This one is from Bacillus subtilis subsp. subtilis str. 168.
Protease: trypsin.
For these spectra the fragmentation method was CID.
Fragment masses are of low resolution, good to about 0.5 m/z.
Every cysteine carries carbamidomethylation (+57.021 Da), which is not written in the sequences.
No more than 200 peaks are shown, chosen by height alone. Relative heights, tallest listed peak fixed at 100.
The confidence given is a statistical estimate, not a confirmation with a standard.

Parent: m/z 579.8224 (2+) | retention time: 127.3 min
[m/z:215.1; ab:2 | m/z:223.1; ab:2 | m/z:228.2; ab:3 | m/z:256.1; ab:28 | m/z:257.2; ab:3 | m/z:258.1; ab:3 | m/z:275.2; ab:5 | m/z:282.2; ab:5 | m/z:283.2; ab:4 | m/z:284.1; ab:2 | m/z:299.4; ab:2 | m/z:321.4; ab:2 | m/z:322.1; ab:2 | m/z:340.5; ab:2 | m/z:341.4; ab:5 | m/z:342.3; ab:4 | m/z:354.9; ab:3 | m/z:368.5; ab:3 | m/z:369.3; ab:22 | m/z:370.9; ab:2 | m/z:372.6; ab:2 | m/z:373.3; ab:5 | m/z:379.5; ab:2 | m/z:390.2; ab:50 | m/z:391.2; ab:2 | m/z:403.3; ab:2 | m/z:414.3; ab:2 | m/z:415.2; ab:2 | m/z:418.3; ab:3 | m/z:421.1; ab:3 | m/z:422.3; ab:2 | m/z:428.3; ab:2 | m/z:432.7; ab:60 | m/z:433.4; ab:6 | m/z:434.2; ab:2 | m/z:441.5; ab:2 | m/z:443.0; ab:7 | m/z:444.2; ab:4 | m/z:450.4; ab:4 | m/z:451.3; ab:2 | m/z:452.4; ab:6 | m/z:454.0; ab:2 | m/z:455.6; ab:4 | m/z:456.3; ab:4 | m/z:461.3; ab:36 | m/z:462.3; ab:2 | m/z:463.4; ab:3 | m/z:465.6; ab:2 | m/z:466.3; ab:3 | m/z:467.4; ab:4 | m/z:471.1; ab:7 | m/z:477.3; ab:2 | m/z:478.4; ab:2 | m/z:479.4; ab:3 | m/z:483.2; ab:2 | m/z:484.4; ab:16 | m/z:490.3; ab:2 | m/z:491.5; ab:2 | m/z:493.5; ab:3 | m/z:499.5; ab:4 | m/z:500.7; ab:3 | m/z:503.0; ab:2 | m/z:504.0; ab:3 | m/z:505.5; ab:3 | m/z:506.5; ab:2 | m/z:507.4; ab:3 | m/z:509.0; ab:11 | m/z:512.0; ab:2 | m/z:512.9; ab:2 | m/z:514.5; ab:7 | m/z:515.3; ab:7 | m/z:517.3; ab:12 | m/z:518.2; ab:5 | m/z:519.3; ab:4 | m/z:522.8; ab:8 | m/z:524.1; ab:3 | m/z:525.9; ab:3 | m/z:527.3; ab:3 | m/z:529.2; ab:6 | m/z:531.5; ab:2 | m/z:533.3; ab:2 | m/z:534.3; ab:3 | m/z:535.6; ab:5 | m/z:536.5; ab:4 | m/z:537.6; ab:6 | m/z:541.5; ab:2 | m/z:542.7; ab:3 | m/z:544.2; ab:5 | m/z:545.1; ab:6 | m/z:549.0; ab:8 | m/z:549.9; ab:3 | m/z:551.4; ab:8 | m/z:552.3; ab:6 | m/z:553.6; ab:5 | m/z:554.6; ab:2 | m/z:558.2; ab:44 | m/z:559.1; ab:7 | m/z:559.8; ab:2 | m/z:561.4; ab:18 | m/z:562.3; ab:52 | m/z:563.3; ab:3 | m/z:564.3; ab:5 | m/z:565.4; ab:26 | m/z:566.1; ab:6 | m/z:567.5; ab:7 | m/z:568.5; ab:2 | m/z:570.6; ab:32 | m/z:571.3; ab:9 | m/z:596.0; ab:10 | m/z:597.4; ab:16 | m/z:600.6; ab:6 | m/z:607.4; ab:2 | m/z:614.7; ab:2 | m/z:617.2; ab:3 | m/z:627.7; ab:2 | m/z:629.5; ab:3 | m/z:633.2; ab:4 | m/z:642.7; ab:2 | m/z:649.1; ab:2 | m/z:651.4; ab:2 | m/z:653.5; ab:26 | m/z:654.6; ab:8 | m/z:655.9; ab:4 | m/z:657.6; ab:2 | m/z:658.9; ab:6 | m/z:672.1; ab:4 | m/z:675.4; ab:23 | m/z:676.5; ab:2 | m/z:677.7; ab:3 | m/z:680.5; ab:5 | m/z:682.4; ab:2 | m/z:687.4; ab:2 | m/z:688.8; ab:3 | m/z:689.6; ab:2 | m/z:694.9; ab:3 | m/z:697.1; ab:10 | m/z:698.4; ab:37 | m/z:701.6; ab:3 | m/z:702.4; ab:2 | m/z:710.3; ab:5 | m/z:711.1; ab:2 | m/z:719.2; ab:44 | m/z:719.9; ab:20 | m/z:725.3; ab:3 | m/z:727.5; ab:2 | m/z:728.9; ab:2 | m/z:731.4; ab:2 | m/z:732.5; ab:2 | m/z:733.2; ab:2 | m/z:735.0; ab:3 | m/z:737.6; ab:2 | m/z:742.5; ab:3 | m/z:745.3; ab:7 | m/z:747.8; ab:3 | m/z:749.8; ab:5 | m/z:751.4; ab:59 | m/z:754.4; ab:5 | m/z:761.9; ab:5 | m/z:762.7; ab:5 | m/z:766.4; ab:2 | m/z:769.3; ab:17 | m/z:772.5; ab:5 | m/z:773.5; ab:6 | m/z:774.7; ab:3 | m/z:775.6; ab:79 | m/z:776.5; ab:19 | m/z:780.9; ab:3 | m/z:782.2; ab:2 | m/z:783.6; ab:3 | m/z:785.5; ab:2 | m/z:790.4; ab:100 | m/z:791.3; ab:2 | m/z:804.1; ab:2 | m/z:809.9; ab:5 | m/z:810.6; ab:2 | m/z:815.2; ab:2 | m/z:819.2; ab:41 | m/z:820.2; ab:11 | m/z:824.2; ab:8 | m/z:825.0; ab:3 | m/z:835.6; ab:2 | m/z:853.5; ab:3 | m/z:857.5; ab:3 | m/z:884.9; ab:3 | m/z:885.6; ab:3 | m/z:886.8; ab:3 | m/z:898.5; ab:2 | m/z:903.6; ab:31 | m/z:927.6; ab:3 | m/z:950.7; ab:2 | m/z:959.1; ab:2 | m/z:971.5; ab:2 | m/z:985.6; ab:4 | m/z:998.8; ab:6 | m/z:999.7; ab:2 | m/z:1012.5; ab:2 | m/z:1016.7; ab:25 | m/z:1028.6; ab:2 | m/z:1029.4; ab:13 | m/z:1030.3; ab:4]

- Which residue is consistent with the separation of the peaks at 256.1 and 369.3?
  Subtraction gives 113.2, which matches the residue mass of leucine or isoleucine (L/I) (113.1).

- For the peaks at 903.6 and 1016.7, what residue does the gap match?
  The two peaks differ by 113.1; this matches leucine or isoleucine (L/I), residue mass 113.1.

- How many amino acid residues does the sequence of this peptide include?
  10 amino acid residues.

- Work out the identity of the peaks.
  275.2 is y2 +QK, 390.2 is y3 +D, 461.3 is y4 +A, 562.3 is y5 +T, 675.4 is y6 +L, 790.4 is y7 +D, 903.6 is y8 +I, 1016.7 is y9 +L, 509.0 is y9 2+, 256.1 is b2 +[Carbamyl]-VL, 369.3 is b3 +I, 484.4 is b4 +D, 597.4 is b5 +L, 698.4 is b6 +T, 466.3 is b4-H2O, 751.4 is b7-H2O, 570.6 is prec-H2O 2+, 391.2 is y3 M+1, 462.3 is y4 M+1, 563.3 is y5 M+1, 676.5 is y6 M+1, 791.3 is y7 M+1

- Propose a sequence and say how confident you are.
  [Carbamyl]-VLIDLTADQK - 0.90